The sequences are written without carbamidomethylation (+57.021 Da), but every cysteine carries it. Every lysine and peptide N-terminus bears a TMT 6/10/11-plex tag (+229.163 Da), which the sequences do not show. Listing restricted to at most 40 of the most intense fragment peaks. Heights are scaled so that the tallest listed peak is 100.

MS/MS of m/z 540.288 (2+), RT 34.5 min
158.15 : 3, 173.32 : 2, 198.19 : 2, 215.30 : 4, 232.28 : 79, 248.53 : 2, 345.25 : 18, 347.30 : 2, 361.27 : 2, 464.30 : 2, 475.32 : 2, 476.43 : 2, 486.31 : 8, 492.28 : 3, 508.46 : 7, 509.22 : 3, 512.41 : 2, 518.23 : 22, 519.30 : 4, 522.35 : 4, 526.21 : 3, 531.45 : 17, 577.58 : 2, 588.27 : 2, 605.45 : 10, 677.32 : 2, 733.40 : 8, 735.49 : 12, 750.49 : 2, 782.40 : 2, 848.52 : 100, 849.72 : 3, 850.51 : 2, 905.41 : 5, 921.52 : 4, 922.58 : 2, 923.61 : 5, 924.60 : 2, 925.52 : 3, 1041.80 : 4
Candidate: DFLQDGR 0.99
Mods: only the fixed ones
Calculated mass: 1078.5610 Da
Intensity explained: 73%
Bond coverage: 6 of 6
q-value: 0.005
Neutral mass: 1078.561 Da
Peptide ends: one end was not made by the enzyme
Order not shown by the fragments: none
Peak labels: y1-NH3 = 158.15 | y2-NH3 = 215.30 | y2 = 232.28 | b1 = 345.25 | y3 = 347.30 | a2 = 464.30 | y4 = 475.32 | b2 = 492.28 | precursor-H2O++ = 531.45 | b3 = 605.45 | b4 = 733.40 | y6 = 735.49 | b5 = 848.52 | b6 = 905.41

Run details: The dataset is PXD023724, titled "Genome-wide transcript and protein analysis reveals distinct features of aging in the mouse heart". Source species: Mus musculus. Conditions of this sample: strain: Diversity Outbred; material: heart; mixed in run: 10 mice of ages 6, 12 and 18 months, both sexes. enzyme=trypsin. Measured on Orbitrap Fusion (CID). Fragment masses are of low resolution, good to about 0.5 m/z.